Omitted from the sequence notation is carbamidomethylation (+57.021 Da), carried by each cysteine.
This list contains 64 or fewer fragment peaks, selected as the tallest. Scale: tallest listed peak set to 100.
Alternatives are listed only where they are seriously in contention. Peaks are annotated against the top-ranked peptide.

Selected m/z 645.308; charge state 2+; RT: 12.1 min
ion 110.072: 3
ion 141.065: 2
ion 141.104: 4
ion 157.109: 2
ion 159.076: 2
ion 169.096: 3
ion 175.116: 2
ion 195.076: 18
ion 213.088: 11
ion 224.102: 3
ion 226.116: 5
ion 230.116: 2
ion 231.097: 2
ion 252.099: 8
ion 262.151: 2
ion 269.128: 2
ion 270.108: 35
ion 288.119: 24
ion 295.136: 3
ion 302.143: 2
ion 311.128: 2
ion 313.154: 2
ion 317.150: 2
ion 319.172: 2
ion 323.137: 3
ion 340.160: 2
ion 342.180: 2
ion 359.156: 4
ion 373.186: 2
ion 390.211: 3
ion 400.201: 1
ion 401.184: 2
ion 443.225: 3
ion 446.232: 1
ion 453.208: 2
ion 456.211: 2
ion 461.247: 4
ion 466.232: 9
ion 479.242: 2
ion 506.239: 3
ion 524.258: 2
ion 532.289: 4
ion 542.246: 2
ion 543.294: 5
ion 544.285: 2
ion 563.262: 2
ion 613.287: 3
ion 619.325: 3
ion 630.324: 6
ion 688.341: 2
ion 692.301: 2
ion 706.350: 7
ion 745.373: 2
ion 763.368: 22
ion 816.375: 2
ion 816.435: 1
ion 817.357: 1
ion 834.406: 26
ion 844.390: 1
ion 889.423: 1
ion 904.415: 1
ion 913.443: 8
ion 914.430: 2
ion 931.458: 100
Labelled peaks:
ion	m/z
internal TG-H2O	141.065
internal AP-CO	141.104
y1-H2O	157.109
internal TG	159.076
internal AP	169.096
y1	175.116
b2-H2O	213.088
b2	231.097
y2	262.151
b3-H2O	270.108
b3	288.119
y3-NH3	302.143
y3	319.172
b4	359.156
y4-NH3	373.186
y4	390.211
b5	456.211
y5	461.247
y11 2+	466.232
y6	532.289
y8-H2O	688.341
y8	706.350
y9	763.368
y10	834.406
y11-H2O	913.443
y11-NH3	914.430
y11	931.458
Likeliest peptide: [+42.0106]-STGAPAGSSAAAGSR (99%)
Modifications: acetylation on the N-terminus | Chemical formula: C50H84N18O22 | Explained intensity: 73% | Cleavages seen: 12 of 14 | Observed mass: 1288.601 Da | Order taken from the database: S1-T2

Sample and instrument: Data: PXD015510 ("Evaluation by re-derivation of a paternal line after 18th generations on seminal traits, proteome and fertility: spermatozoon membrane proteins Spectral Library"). Sample origin: Oryctolagus cuniculus cuniculus. Experimental condition: strain: paternal line R; material: spermatozoa. Proteins were proteolysed with trypsin. The peptides were measured on TripleTOF 5600.